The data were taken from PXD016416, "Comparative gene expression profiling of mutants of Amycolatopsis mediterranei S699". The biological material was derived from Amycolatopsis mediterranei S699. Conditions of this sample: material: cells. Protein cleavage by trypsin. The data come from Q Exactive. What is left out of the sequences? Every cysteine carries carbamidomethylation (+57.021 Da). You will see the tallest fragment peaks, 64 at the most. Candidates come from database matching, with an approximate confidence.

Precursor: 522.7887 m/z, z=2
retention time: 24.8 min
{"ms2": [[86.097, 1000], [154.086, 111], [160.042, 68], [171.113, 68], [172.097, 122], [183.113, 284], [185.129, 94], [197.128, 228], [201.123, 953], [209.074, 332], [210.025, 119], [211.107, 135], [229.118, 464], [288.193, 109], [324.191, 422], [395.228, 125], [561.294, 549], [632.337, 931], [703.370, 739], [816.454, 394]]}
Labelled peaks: 561.29 -> y6+ | 632.34 -> y7+ +A | 703.37 -> y8+ +A | 816.45 -> y9+ +L | 229.12 -> b2+ +EV | 211.11 -> b2-H2O+ | 324.19 -> b3-H2O+ | 395.23 -> b4-H2O+ | 201.12 -> a2+ | 185.13 -> int LA | 86.10 -> immonium L/I
Plausible peptides:
#1 EVLAAGQGTAK 90%
PTMs: none
Formula: C44H77N13O16
Error: +1.6 ppm
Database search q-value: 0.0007
Protein's organism: Amycolatopsis mediterranei
Measured neutral mass: 1043.563 Da
Stretches of unproven order: E1-V2, G6-K11